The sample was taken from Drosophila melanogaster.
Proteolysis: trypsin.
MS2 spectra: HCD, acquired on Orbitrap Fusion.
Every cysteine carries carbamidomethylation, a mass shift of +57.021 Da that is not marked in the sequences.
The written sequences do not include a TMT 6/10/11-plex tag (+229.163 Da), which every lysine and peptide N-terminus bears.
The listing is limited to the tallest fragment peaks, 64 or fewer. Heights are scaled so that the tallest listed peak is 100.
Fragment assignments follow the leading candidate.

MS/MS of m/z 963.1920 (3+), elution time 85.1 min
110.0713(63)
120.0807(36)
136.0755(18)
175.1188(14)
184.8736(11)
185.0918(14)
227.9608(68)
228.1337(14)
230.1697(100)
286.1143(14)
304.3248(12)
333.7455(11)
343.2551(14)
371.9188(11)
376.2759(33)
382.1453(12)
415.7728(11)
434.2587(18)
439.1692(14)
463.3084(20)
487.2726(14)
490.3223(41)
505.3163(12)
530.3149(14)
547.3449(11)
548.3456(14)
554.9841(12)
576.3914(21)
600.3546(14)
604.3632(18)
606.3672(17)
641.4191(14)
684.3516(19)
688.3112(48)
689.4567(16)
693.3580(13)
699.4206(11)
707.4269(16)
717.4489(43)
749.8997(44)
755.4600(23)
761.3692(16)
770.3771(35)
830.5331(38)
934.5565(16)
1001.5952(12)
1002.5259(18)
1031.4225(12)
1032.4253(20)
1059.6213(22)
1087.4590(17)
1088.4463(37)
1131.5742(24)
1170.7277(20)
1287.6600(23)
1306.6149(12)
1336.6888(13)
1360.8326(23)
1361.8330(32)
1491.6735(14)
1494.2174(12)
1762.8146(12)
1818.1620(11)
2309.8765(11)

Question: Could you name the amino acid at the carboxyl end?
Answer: Lysine (K)

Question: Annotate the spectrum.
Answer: y1 = 376.2759; y2 = 463.3084; y3 = 576.3914; y4 = 707.4269; y6 = 934.5565; b2 = 487.2726; b3 = 600.3546; b4 = 699.4206; b7 = 1002.5259; b8 = 1131.5742; b10 = 1287.6600; b12 2+ = 770.3771; b12-H2O 2+ = 761.3692; imm H = 110.0713; tag ion = 230.1697

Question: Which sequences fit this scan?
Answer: EQIVSTDEVGHDLTTVNLMLSK (0.99)

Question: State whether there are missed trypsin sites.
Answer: Zero missed sites.